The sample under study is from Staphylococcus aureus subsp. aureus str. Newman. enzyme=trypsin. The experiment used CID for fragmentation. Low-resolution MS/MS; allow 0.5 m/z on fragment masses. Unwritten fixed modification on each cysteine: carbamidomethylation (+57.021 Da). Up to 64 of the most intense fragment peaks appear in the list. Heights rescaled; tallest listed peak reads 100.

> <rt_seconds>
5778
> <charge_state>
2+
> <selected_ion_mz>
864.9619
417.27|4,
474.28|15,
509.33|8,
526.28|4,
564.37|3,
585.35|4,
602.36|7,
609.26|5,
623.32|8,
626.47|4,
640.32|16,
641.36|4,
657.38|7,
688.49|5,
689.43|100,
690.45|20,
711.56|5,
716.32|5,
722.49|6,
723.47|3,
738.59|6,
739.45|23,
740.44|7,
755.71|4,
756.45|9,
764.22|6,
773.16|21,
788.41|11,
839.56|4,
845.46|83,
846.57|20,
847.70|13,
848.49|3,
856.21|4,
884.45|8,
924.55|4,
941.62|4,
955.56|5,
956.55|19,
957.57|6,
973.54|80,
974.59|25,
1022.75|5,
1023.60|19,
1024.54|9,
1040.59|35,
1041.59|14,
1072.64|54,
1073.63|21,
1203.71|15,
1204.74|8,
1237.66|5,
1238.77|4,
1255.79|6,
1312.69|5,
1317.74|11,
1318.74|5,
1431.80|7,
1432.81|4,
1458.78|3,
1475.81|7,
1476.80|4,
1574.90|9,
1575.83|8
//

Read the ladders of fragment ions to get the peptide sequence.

Precursor m/z = 864.9619, charge = 2+, neutral mass = 1727.909 Da.

y series from the C-terminal end, starting value H2O + H+ (19.018):
y(n) 417.27: +398.25 = residues not identified by this step
y(n) 474.28: +57.01 = G
y(n) 602.36: +128.08 = K/Q
y(n) 689.43: +87.07 = S
y(n) 788.41: +98.98 = V
y(n) 845.46: +57.05 = G
y(n) 973.54: +128.08 = K/Q
y(n) 1072.64: +99.10 = V
y(n) 1203.71: +131.07 = M
y(n) 1317.74: +114.03 = N
y(n) 1431.80: +114.06 = N
Remaining mass between the last y ion and MH+: 297.12 = tentatively C(+57.02) + H, order unknown

For the b series, read from the N-terminus and start from a proton (1.007):
b(n) 526.28: +525.27 = residues not identified by this step
b(n) 657.38: +131.10 = M
b(n) 756.45: +99.07 = V
b(n) 884.45: +128.00 = K/Q
b(n) 941.62: +57.17 = G
b(n) 1040.59: +98.97 = V
b(n) 1255.79: +215.20 = tentatively K/Q + S, or N + T, order unknown
b(n) 1312.69: +56.90 = G
b(n) 1475.81: +163.12 = Y
b(n) 1574.90: +99.09 = V
Interval from the last b ion to the full peptide (MH+ less H2O): 136.01 = residues not identified by this step

Reading, N- to C-terminus: <gap 297.12>NNMV(K/Q)GVS(K/Q)GYV<gap 136.01> (unresolved stretches are given as masses).

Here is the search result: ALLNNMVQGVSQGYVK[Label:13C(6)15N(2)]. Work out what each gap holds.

297.12 = ALL (calculated 297.205)
136.01 = K[Label:13C(6)15N(2)] (calculated 136.109)
The whole peptide comes to 1727.912 Da, against 1727.909 measured.

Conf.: very high, 99%
Explained peaks: 689.43 = y6+, 845.46 = y8+, 973.54 = y9+, 1072.64 = y10+, 1040.59 = b10+, 974.59 = y9+ M+1, 739.45 = b7-NH3+, 773.16 = y14++, 1073.63 = y10+ M+1, 846.57 = y8+ M+1, 690.45 = y6+ M+1, 1023.60 = b10-NH3+, 956.55 = y9-NH3+, 640.32 = b6-NH3+, 474.28 = y4+, 1203.71 = y11+, 1041.59 = b10+ M+1, 788.41 = y7+, 1317.74 = y12+, 1574.90 = b15+, 756.45 = b7+, 1024.54 = b10-NH3+ M+1, 884.45 = b8+, 1575.83 = b15+ M+1, 1204.74 = y11+ M+1, 509.33 = b5-NH3+, 740.44 = b7-NH3+ M+1, 602.36 = y5+, 657.38 = b6+, 1431.80 = y13+, 1475.81 = b14+, 957.57 = y9-NH3+ M+1, 1255.79 = b12+, 955.56 = y9-H2O+, 716.32 = y13++, 1318.74 = y12+ M+1, 1312.69 = b13+, 1237.66 = b12-H2O+, 924.55 = b9-NH3+, 641.36 = b6-NH3+ M+1, 1476.80 = b14+ M+1, 585.35 = y5-NH3+, 1432.81 = y13+ M+1, 941.62 = b9+, 417.27 = y3+, 526.28 = b5+, 1458.78 = b14-NH3+